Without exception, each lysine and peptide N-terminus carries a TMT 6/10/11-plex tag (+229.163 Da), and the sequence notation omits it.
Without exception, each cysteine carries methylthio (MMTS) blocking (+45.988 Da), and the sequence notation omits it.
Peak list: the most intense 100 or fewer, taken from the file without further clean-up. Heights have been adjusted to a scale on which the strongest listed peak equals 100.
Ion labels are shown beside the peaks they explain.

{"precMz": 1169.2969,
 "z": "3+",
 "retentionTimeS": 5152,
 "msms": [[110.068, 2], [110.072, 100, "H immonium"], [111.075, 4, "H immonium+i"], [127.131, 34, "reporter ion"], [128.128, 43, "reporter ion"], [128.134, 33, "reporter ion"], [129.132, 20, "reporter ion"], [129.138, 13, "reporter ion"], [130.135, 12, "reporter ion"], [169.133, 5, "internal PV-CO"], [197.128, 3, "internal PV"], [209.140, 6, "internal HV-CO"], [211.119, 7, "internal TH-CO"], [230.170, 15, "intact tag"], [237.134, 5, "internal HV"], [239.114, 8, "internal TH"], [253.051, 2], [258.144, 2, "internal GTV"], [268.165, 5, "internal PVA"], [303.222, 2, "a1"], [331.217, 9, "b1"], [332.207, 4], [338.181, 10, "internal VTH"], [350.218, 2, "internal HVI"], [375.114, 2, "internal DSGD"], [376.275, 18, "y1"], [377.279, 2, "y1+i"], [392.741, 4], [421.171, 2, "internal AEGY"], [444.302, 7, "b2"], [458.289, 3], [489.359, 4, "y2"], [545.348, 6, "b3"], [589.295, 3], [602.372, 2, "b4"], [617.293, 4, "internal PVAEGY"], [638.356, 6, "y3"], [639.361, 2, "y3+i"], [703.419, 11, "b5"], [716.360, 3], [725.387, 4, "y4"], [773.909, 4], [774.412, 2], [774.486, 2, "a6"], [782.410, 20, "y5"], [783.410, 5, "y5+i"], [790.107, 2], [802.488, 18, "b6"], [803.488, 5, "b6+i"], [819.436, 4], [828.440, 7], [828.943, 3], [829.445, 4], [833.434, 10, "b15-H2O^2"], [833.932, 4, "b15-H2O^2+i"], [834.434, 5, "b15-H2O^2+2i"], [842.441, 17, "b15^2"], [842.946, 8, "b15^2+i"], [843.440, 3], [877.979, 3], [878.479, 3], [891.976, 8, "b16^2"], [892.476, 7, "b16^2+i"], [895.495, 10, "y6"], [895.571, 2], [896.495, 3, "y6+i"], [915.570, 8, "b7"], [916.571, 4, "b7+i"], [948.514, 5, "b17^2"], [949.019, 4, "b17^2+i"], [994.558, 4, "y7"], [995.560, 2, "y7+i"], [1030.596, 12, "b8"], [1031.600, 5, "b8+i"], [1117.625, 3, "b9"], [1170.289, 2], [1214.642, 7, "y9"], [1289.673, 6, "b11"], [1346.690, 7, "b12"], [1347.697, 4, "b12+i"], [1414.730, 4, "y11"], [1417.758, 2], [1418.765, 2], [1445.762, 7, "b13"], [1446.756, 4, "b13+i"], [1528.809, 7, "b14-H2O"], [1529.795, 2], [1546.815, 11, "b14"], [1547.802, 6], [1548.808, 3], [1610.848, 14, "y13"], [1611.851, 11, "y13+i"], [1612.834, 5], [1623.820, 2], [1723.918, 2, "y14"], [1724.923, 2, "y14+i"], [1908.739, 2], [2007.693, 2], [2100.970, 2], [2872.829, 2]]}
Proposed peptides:
1. TLTGTVIDSGDGVTHVIPVAEGYVIGSCIK (99%)
Molecular formula: C149[13C]8H259N35[15N]2O48S2; Monoisotopic mass: 3504.8614 Da; Error: +2.1 ppm; Bonds covered: 25 of 29; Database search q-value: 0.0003

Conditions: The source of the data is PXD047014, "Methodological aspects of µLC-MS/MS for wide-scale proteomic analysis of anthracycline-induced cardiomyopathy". Species sampled: Oryctolagus cuniculus. The sample: strain: New Zealand White; material: left ventricular myocardium; tmt channels: daunorubicin-treated and saline control, 3 animals each. The digest was prepared with trypsin. Instrument: Q Exactive (fragmentation by HCD).